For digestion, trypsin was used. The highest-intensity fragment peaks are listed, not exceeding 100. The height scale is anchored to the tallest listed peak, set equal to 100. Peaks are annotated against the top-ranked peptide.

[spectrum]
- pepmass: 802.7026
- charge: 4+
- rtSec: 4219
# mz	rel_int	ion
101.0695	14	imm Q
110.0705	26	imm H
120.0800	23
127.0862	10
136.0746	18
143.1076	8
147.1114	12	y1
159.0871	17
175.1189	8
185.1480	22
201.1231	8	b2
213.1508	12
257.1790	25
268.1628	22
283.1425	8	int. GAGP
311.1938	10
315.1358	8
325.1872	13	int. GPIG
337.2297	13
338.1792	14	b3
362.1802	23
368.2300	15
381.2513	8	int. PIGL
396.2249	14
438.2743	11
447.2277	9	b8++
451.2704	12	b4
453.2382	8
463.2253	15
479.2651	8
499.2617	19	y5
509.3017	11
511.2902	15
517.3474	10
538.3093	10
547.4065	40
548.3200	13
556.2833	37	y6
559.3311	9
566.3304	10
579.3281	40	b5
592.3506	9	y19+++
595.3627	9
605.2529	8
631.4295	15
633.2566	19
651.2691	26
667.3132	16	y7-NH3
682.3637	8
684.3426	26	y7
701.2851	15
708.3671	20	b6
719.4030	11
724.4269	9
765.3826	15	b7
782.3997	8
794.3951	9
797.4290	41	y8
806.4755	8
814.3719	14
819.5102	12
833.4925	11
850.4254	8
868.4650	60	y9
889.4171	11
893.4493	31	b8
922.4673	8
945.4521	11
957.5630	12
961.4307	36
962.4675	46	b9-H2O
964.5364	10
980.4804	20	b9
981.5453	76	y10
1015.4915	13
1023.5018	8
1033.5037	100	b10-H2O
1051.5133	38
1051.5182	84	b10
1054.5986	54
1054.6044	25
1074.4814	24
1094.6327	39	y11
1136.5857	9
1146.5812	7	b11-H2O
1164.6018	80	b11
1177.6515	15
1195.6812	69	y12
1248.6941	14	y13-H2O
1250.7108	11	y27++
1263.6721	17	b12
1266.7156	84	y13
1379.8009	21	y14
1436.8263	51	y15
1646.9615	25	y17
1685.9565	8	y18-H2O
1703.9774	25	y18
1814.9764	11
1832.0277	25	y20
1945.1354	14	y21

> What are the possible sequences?
ISHLQEGQSALVLGAGPIGLATILALQGHGASK (prob. 99%)

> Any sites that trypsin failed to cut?
It has none.

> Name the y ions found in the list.
y1, y5, y6, y7, y8, y9, y10, y11, y12, y13, y14, y15, y17, y18, y19, y20, y21 and y27.

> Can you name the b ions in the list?
b2, b3, b4, b5, b6, b7, b8, b9, b10, b11 and b12.

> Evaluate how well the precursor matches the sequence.
The error is +1.2 ppm relative to the theoretical m/z of 802.7017.